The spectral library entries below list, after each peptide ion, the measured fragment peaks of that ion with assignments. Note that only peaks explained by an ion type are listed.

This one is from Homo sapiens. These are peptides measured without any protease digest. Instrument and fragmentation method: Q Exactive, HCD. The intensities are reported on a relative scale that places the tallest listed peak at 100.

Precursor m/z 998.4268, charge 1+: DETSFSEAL
120.081(32)[imm F] 203.139(21)[y2] 217.082(30)[a2] 245.077(76)[b2] 288.118(35)[internal SEA]
346.123(48)[b3] 364.150(14)[internal FSE] 401.206(12)[y4-H2O] 415.145(100)[b4-H2O] 433.164(21)[b4]
435.186(28)[internal FSEA] 451.182(13)[internal SFSE] 552.229(23)[a5] 562.214(62)[b5-H2O] 580.227(17)[b5]
649.246(24)[b6-H2O] 667.257(21)[b6] 778.287(27)[b7-H2O] 796.297(13)[b7] 849.324(24)[b8-H2O]
867.328(17)[b8]
Probability: 99%

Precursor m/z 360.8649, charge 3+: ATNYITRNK
129.102(25)[y1-H2O] 130.086(6)[y1-NH3] 136.075(57)[imm Y] 145.097(66)[a2] 147.113(11)[y1]
155.081(9)[b2-H2O] 173.092(34)[b2] 198.087(9)[internal TN-H2O] 216.098(40)[internal TN] 250.119(60)[internal NY-CO]
259.656(10)[y4 2+] 278.114(18)[internal NY] 316.198(13)[y5 2+] 379.161(9)[internal TNY] 391.197(5)[internal NYI]
397.730(37)[y6 2+] 417.256(9)[y3] 446.237(20)[y7-NH3 2+] 454.751(49)[y7 2+] 496.270(11)[y8-H2O 2+]
496.763(13)[y8-NH3 2+] 500.293(7)[y4-H2O] 501.278(15)[y4-NH3] 505.275(42)[y8 2+] 518.304(89)[y4]
613.377(5)[y5-H2O] 614.362(10)[y5-NH3] 631.388(100)[y5] 777.426(5)[y6-NH3] 794.451(51)[y6]
Probability: 99%

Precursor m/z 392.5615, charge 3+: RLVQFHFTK
129.102(100)[y1-H2O] 130.086(48)[y1-NH3] 147.113(46)[y1] 248.161(23)[y2] 249.124(11)[internal FT]
257.139(16)[internal FH-CO] 266.647(26)[y4 2+] 270.192(70)[b2] 285.135(52)[internal FH] 340.182(12)[y5 2+]
341.267(20)[a3] 369.260(71)[b3] 382.714(15)[b6-NH3 2+] 386.557(10)[prec-H2O 3+] 386.885(42)[prec-NH3 3+]
395.229(50)[y3] 432.203(10)[internal FHF] 464.763(22)[b7 2+] 469.324(10)[a4] 497.319(58)[b4]
506.279(12)[b8-H2O 2+] 514.278(12)[y4-H2O] 515.283(18)[b8 2+] 532.288(35)[y4] 616.392(48)[a5]
627.360(16)[b5-NH3] 644.388(87)[b5] 679.357(26)[y5] 781.447(26)[b6]
Probability: 99%

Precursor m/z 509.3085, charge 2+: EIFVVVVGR
112.087(2)[imm R-NH3] 120.081(71)[imm F] 158.092(2)[y1-NH3] 171.149(6)[internal VV-CO] 175.119(8)[y1]
199.144(6)[internal VV] 215.114(3)[y2-NH3] 215.139(86)[a2] 219.149(25)[internal FV-CO] 225.123(8)[b2-H2O]
232.140(10)[y2] 233.165(2)[internal IF-CO] 243.134(36)[b2] 247.144(11)[internal FV] 261.160(2)[internal IF]
265.176(1)[y5 2+] 298.212(3)[internal VVV] 314.183(5)[y3-NH3] 331.209(18)[y3] 346.212(5)[internal FVV]
372.192(20)[b3-H2O] 390.202(14)[b3] 413.250(1)[y4-NH3] 430.277(50)[y4] 445.282(3)[internal FVVV]
461.275(2)[a4] 471.260(9)[b4-H2O] 489.269(3)[b4] 529.345(100)[y5] 570.328(2)[b5-H2O]
628.413(49)[y6] 775.482(79)[y7]
Probability: 99%

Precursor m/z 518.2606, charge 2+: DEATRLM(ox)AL
132.102(28)[y1] 191.085(3)[internal M(ox)A-CO] 203.139(25)[y2] 217.082(100)[a2] 219.080(3)[internal M(ox)A]
245.077(74)[b2] 261.127(3)[internal LM(ox)] 316.113(8)[b3] 332.163(3)[y3-H2O] 350.173(3)[y3]
408.189(5)[b7-H2O 2+] 417.196(4)[b7 2+] 452.713(4)[b8 2+] 486.261(14)[prec-CH4SO 2+] 573.262(12)[b5]
619.359(10)[y5] 656.408(14)[y6-CH4SO] 658.350(3)[a6] 686.347(12)[b6] 720.406(34)[y6]
727.445(42)[y7-CH4SO] 769.384(4)[b7-CH4SO] 773.435(4)[y7-H2O] 791.443(81)[y7] 815.373(3)[b7-H2O]
833.381(23)[b7] 840.422(4)[b8-CH4SO] 876.422(10)[a8] 886.409(4)[b8-H2O] 904.420(14)[b8]
Probability: 99%

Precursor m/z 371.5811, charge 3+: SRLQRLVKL
132.102(51)[y1] 227.114(9)[b2-NH3] 244.140(5)[b2] 260.197(7)[y2] 312.682(5)[b5-NH3 2+]
321.195(26)[b5 2+] 357.225(3)[b3] 365.577(10)[prec-H2O 3+] 365.905(39)[prec-NH3 3+] 377.737(19)[b6 2+]
427.272(39)[b7 2+] 482.807(11)[b8-NH3 2+] 491.319(100)[b8 2+] 624.356(5)[b5-NH3] 737.441(6)[b6-NH3]
836.511(10)[b7-NH3]
Probability: 99%